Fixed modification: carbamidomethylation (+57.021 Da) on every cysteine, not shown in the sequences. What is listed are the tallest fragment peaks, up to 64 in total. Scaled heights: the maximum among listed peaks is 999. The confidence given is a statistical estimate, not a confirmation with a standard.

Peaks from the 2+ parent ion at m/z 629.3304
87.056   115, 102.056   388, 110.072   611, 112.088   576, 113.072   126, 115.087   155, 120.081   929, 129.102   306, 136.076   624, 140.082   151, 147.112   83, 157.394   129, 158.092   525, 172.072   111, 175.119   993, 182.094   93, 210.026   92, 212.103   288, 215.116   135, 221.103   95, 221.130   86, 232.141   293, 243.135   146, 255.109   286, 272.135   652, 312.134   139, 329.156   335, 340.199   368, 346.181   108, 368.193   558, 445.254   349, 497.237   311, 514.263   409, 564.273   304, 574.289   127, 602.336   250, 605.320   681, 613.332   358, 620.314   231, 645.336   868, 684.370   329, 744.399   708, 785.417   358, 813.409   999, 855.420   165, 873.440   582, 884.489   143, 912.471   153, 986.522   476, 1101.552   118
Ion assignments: 175.119: y1 +R, 232.141: y2 +G, 346.181: y3 +N, 445.254: y4 +V, 574.289: y5 +E, 645.336: y6 +A, 744.399: y7 +V, 873.440: y8 +E, 986.522: y9 +L, 272.135: b2 +[Formyl]-SR, 514.263: b4 +LE, 613.332: b5 +V, 684.370: b6 +A, 813.409: b7 +E, 912.471: b8 +V, 158.092: y1-NH3, 215.116: y2-NH3, 329.156: y3-NH3, 855.420: y8-H2O, 255.109: b2-NH3, 368.193: b3-NH3, 497.237: b4-NH3, 785.417: a7, 884.489: a8, 620.314: p-H2O 2+, 172.072: internal NG, 243.135: internal LE, 87.056: imm N, 102.056: imm E, 112.088: imm R-NH3
Hits:
  [Formyl]-SRLEVAEVNGR | highly likely, 90%
Molecular formula: C51H88N18O19 | Calculated monoisotopic mass: 1256.6473 Da | Error: -0.8 ppm | Bond coverage: 9 of 10 | Protein: Calcium-binding and coiled-coil domain-containing protein 1 (CALCOCO1, Q9P1Z2) | Order taken from the database: S1-R2

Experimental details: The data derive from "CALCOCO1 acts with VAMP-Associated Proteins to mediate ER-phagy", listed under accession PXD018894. Organism(s): Homo sapiens. Experimental condition: strain: Flp-In T-REx HEK293; material: cell lysate; genotype: stable expression of EGFP-CALCOCO1; treatment: bait: EGFP-CALCOCO1; extract: GFP immunoprecipitate. The sample was digested using trypsin. Fragmentation was carried out by HCD, with Q Exactive as the instrument.